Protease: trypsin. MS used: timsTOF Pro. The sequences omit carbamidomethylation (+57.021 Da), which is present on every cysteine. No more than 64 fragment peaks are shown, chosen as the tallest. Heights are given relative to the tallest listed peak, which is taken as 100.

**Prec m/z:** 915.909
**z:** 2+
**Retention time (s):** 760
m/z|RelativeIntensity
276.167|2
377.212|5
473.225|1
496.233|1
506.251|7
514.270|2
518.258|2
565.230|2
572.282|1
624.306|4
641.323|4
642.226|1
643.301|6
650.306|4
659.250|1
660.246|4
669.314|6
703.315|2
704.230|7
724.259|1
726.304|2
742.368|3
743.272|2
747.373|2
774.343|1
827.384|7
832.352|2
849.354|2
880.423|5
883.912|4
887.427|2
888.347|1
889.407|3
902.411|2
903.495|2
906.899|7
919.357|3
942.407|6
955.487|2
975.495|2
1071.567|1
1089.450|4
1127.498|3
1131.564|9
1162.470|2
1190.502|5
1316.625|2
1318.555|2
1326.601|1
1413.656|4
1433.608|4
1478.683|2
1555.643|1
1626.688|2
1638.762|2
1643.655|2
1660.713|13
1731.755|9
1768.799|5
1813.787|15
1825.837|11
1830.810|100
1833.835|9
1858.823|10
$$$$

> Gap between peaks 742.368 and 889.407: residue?
They sit 147.039 apart, and that matches methionine (M) with oxidation (residue mass 147.035).

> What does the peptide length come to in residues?
Peptide length = 16 residues.

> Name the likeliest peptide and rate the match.
VALDNQTM[Oxidation]DSAYETTR, 99%

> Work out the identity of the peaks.
- 1830.81: parent
- 1660.71: y14
- 1731.76: y15
- 506.25: y4
- 906.90: parent-18(2+)
- 827.38: y7
- 669.31: y5
- 942.41: y8
- 1190.50: y10
- 377.21: y3
- 1089.45: y9
- 641.32: b6
- 883.91: parent-64(2+)
- 624.31: b6-17
- 742.37: b7
- 889.41: b8
- 1318.56: y11
- 1643.66: y14-17
- 276.17: y2
- 496.23: b5-17
- 1555.64: b14